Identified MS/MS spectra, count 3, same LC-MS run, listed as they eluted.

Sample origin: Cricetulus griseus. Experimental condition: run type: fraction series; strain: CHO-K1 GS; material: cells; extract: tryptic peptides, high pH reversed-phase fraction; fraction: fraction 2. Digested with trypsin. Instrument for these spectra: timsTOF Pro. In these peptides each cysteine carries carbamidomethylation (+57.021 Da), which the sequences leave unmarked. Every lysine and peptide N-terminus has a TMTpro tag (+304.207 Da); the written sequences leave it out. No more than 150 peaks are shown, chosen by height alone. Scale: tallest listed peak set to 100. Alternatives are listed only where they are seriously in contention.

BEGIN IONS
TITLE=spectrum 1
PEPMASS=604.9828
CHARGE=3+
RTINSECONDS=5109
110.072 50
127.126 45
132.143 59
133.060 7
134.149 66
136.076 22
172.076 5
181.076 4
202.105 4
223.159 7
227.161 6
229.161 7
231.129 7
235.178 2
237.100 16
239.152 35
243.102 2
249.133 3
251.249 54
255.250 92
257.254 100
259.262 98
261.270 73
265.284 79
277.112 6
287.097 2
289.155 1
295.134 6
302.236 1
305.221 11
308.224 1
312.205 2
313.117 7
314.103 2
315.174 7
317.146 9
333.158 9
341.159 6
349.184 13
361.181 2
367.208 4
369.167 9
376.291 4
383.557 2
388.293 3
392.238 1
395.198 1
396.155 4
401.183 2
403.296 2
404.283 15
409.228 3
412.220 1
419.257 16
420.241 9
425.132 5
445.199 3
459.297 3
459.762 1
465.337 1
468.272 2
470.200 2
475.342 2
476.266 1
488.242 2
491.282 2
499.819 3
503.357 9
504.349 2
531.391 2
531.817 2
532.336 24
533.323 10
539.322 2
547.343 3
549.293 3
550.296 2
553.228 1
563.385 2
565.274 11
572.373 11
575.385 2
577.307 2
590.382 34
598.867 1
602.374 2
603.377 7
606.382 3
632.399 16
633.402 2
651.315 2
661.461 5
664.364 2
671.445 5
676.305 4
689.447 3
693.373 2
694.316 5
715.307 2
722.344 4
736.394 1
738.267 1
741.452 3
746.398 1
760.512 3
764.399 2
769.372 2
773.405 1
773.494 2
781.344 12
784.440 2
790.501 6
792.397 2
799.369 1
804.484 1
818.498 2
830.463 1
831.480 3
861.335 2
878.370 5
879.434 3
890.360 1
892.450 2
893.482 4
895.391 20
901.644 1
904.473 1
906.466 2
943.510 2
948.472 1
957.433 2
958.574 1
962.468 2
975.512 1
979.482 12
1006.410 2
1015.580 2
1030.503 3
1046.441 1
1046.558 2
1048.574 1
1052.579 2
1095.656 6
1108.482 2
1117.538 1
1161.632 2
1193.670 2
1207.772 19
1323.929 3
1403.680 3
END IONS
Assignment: VVSVTQNSEFENR [0.90]
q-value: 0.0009
Fragment annotation: reporter ion 127.13, reporter ion 132.14, reporter ion 134.15, a_1 376.29, y_3-NH3 401.18, b_1 404.28, b_2 503.36, y_4 565.27, b_3-H2O 572.37, b_3 590.38, a_4 661.46, b_4-H2O 671.45, y_5-H2O 676.31, b_4 689.45, y_5 694.32, y_6 781.34, b_5 790.50, y_7-NH3 878.37, y_7 895.39, b_7-NH3 1015.58

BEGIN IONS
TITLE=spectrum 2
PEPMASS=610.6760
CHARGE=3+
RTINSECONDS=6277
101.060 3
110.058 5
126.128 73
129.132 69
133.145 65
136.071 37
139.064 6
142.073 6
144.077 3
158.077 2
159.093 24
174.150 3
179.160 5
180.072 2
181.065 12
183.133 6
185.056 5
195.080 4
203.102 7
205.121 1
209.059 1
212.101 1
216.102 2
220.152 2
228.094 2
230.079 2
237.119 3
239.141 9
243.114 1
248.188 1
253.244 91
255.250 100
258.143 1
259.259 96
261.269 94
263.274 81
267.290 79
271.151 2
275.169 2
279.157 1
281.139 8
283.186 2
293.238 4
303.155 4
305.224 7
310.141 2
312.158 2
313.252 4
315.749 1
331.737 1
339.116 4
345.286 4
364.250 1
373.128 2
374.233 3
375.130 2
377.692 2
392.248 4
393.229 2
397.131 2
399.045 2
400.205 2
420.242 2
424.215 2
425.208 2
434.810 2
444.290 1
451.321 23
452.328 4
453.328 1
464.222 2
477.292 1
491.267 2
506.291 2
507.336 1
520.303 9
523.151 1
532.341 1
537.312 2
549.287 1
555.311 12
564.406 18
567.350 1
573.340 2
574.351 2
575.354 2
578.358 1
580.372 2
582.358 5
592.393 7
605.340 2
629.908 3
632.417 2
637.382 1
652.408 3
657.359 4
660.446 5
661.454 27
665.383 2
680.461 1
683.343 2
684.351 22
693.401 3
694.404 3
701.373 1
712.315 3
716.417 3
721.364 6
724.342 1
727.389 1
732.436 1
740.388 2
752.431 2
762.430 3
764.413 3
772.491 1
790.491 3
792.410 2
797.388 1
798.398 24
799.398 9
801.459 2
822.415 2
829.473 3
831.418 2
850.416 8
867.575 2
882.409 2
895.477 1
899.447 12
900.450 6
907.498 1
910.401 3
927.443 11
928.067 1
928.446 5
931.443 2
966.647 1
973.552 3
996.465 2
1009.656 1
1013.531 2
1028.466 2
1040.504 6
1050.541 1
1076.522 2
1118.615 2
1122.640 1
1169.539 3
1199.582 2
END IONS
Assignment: SYENELEPLK [0.90]
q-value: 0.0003
Fragment annotation: reporter ion 126.13, reporter ion 129.13, reporter ion 133.15, a_1 364.25, b_1 392.25, y_1 451.32, y_1 isotope 452.33, y_1 2nd isotope 453.33, b_2 555.31, y_2 564.41, y_3 661.45, b_3 684.35, y_4-H2O 772.49, y_4 790.49, b_4 798.40, b_4 isotope 799.40, a_5 899.45, a_5 isotope 900.45, b_5-NH3 910.40, b_5 927.44, b_5 isotope 928.45

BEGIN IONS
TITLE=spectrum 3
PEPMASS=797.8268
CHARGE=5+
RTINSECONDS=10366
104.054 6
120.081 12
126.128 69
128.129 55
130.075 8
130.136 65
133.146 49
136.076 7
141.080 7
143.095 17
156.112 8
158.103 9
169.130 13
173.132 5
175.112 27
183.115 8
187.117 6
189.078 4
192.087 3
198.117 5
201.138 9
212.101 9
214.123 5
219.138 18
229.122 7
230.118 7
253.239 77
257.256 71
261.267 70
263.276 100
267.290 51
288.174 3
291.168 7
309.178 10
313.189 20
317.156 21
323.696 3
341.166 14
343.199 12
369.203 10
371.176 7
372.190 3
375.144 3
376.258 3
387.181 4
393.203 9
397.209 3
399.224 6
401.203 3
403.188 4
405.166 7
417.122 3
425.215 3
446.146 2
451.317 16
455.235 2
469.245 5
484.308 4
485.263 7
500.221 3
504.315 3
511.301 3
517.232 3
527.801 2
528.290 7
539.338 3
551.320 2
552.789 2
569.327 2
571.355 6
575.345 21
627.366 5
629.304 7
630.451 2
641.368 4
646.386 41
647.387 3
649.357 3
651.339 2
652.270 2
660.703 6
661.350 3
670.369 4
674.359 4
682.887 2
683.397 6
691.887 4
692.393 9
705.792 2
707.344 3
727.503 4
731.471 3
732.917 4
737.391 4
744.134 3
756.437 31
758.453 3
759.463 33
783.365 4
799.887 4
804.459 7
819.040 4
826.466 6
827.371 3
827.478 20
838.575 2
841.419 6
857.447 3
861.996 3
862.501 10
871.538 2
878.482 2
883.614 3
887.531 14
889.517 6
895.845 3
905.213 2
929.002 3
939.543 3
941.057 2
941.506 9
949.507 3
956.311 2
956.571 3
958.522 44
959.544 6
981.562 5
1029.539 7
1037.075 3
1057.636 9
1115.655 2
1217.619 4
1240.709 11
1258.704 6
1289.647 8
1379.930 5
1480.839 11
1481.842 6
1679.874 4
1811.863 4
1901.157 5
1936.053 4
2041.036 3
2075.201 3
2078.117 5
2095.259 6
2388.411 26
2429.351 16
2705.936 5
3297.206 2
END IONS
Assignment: AQAALQAVNSVQSGNLALAASAAAVDAGMAMAGQSPVLR [0.90]
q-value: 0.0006
Fragment annotation: M immonium 104.05, reporter ion 126.13, reporter ion 128.13, reporter ion 130.14, reporter ion 133.15, internal-ALQ 313.19, internal-LAAS 343.20, internal-AVNS 372.19, b_1 376.26, internal-MAMA 405.17, b_2 504.32, y_5 571.36, b_3 575.35, b_4 646.39, b_4 isotope 647.39, a_5 731.47, y_7 756.44, b_5 759.46, y_8 827.48, b_6 887.53, y_9-NH3 941.51, y_9 958.52, y_10 1029.54, b_8 1057.64, y_12 1217.62, b_10-H2O 1240.71, b_10 1258.70, y_22-NH3 2041.04